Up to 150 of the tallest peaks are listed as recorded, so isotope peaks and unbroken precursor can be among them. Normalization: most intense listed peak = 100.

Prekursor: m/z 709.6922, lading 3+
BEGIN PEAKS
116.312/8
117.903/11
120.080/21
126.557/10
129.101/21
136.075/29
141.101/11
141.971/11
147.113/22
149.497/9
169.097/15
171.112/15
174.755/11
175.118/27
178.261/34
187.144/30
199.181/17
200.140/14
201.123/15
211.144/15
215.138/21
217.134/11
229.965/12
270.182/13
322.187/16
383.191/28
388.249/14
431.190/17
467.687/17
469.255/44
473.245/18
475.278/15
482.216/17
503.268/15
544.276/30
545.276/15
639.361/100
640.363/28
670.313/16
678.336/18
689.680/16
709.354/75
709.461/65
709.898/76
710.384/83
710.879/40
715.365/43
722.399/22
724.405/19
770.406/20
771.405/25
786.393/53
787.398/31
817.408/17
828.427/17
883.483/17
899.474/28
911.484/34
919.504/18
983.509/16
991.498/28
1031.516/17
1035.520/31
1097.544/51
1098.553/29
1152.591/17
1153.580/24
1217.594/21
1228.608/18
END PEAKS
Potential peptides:
1. KSPSSVEPVADMLM[Oxidation]GLFFR, probability 80%
2. KSPSSVEPVADM[Oxidation]LMGLFFR, probability 20%
The peaks do not settle the modification site.
Precursor neutral mass: 2126.055 Da
Ion assignments, assuming the first:
  639.361 y5+
  786.393 y6+
  1097.544 b11+
  469.255 y3+
  715.365 b7+
  911.484 b9+
  787.398 y6+ M+1
  1098.553 b11+ M+1
  640.363 y5+ M+1
  383.191 b4-NH3+
  899.474 y7+
  175.118 y1+
  722.399 y6-CH4SO+
  120.080 immonium F
  1152.591 y10-CH4SO+
  883.483 a9+
  322.187 y2+

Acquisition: Recorded for this sample: organism: Saccharomyces cerevisiae. Peptides were produced with trypsin as the protease. The experiment used HCD for fragmentation.